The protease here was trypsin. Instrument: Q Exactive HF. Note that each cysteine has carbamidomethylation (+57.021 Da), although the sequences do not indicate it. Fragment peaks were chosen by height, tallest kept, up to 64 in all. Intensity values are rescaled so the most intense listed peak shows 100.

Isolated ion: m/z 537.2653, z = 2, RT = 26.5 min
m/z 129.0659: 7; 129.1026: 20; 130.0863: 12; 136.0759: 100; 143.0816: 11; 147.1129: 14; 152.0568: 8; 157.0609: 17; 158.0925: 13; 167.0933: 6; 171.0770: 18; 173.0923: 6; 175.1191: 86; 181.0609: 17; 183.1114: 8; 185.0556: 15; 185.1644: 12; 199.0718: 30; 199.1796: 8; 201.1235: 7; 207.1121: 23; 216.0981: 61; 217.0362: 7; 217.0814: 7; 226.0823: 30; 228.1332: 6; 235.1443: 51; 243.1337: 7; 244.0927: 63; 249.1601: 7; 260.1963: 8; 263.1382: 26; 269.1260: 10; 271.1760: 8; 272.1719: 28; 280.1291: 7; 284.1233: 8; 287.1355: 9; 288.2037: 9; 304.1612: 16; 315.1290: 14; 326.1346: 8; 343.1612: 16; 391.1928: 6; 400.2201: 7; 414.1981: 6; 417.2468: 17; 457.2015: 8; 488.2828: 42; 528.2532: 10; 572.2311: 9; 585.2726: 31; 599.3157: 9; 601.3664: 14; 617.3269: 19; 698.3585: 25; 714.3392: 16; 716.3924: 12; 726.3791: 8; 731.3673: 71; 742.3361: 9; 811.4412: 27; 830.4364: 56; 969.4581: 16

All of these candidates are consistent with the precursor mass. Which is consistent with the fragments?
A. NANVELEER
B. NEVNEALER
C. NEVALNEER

Pick B, NEVNEALER.

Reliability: very high
Assigned peaks: y1 = 175.1191 | y2 = 304.1612 | y3 = 417.2468 | y4 = 488.2828 | y5 = 617.3269 | y6 = 731.3673 | y7 = 830.4364 | b2 = 244.0927 | b3 = 343.1612 | b4 = 457.2015 | y1-17 = 158.0925 | y2-17 = 287.1355 | y3-17 = 400.2201 | y5-18 = 599.3157 | y6-17 = 714.3392 | b2-18 = 226.0823 | b3-17 = 326.1346 | a2 = 216.0981 | LE internal = 243.1337 | NEA internal = 315.1290 | VNEA internal = 414.1981
Looks chimeric with: YVIIGHSER, charge 2, m/z 537.29; its peaks: b2 = 263.1382 | y3 = 391.1928 | y4 = 528.2532 | y5 = 585.2726 | y6 = 698.3585 | y7 = 811.4412